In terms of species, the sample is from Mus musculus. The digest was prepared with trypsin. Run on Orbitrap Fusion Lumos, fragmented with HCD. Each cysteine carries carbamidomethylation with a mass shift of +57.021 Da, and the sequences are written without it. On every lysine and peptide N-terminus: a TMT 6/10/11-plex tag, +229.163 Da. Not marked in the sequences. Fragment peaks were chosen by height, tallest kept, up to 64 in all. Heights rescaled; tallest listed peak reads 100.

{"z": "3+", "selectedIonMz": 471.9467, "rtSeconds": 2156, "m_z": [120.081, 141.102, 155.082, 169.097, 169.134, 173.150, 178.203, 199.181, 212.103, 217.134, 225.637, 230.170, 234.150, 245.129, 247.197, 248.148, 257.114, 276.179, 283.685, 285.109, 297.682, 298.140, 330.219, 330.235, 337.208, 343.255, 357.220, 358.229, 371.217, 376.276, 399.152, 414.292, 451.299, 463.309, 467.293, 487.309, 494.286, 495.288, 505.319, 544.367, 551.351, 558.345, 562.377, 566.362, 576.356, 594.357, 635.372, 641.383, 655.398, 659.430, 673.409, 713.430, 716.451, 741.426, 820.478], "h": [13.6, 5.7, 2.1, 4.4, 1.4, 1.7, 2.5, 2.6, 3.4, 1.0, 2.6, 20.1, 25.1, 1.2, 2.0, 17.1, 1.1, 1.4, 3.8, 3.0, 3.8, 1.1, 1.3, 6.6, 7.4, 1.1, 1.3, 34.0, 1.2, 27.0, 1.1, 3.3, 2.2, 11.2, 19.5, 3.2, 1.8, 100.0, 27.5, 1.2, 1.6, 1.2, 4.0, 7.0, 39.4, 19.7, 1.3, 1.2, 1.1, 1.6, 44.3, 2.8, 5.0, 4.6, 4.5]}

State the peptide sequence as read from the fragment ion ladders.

The 3+ precursor at m/z 471.9467 corresponds to a neutral mass of 1412.818 Da.

y ladder from the C-terminus, baseline water + proton = 19.018:
y1 376.276: +357.258 = K(+229.16)
y2 505.319: +129.043 = E
y3 576.356: +71.037 = A
y4 673.409: +97.053 = P
y5 820.478: +147.069 = F
End of the y ladder to MH+: 593.35 = unidentified residues

Stepping through the b ions from the N-terminus, beginning from a proton (1.007):
b1 358.229: +357.222 = Q with the terminal +229.16
b2 495.288: +137.059 = H
b3 594.357: +99.069 = V
b4 741.426: +147.069 = F

The matched peptide is QHVFPAEK, calculated mass 1412.818 Da.

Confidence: 0.99
Peak annotations:
120.081 immonium F
141.102 internal PA-CO
169.097 internal PA
217.134 internal FP-CO
230.170 intact tag
245.129 internal FP
248.148 b2(2+)
297.682 b3(2+)
298.140 internal PAE
330.235 a1
337.208 y4(2+)
358.229 b1
371.217 b4(2+)
376.276 y1
467.293 a2
487.309 y2-H2O
495.288 b2
505.319 y2
558.345 y3-H2O
566.362 a3
576.356 y3
594.357 b3
655.398 y4-H2O
673.409 y4
713.430 a4
741.426 b4
820.478 y5